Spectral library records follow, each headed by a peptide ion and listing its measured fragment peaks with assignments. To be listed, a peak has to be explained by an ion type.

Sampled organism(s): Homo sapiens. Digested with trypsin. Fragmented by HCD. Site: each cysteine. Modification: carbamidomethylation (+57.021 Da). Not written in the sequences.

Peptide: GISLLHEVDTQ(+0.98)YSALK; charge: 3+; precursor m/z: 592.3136
[
1. 110.072:12 = immonium H
2. 130.086:3 = y1-NH3
3. 136.077:2 = immonium Y
4. 143.118:100 = a2
5. 147.113:5 = y1
6. 171.113:18 = b2
7. 201.124:5 = y4-NH3(2+)
8. 240.134:3 = b3-H2O
9. 251.150:9 = internal-LH
10. 258.145:4 = b3
11. 260.197:3 = y2
12. 267.109:3 = internal-HE
13. 331.235:4 = y3
14. 380.195:5 = internal-LHE
15. 418.268:3 = y4
16. 451.268:11 = internal-SLLH
17. 581.327:15 = y5
18. 646.311:32 = y11(2+)
19. 702.857:11 = y12(2+)
20. 759.404:4 = y13(2+)
21. 793.907:5 = y14-H2O(2+)
22. 794.407:10 = y7-NH3
23. 802.912:53 = y14(2+)
24. 811.422:5 = y7
25. 926.449:15 = y8
26. 1025.507:18 = y9
27. 1154.566:16 = y10
28. 1291.636:4 = y11
]
Probability: 99%

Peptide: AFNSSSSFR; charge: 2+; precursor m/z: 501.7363
[
1. 120.081:90 = immonium F
2. 158.093:3 = y1-NH3
3. 174.087:3 = internal-NS-CO
4. 175.119:11 = y1
5. 191.118:100 = a2
6. 202.083:8 = internal-NS
7. 207.114:2 = internal-SF-CO
8. 217.099:2 = internal-SF-H2O
9. 219.113:22 = b2
10. 235.108:1 = internal-SF
11. 262.119:8 = internal-FN
12. 305.161:4 = a3
13. 322.188:4 = y2
14. 333.157:3 = b3
15. 384.173:2 = y7-NH3(2+)
16. 392.195:3 = y3-NH3
17. 409.221:8 = y3
18. 478.243:2 = y4-H2O
19. 479.226:2 = y4-NH3
20. 496.253:29 = y4
21. 565.272:3 = y5-H2O
22. 566.261:2 = y5-NH3
23. 583.285:39 = y5
24. 652.305:6 = y6-H2O
25. 670.317:52 = y6
26. 766.349:15 = y7-H2O
27. 767.336:31 = y7-NH3
28. 784.360:91 = y7
29. 914.394:3 = y8-NH3
]
Probability: 99%

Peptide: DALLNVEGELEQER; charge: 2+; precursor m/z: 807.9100
[
1. 157.134:4 = internal-AL-CO
2. 159.076:5 = a2
3. 175.120:18 = y1
4. 185.129:14 = internal-AL
5. 187.072:34 = b2
6. 228.135:7 = internal-LN
7. 272.162:4 = a3
8. 298.212:11 = internal-ALL
9. 300.156:78 = b3
10. 341.219:4 = internal-LLN
11. 413.240:13 = b4
12. 432.220:16 = y3
13. 510.256:13 = b5-NH3
14. 527.286:6 = b5
15. 561.262:13 = y4
16. 609.326:4 = b6-NH3
17. 626.350:17 = b6
18. 674.345:12 = y5
19. 799.402:4 = precursor-NH3(2+)
20. 803.388:4 = y6
21. 860.413:67 = y7
22. 971.436:5 = y8-H2O
23. 989.456:100 = y8
24. 1088.519:41 = y9
25. 1185.544:13 = y10-NH3
26. 1202.566:78 = y10
27. 1315.641:21 = y11
]
Probability: 90%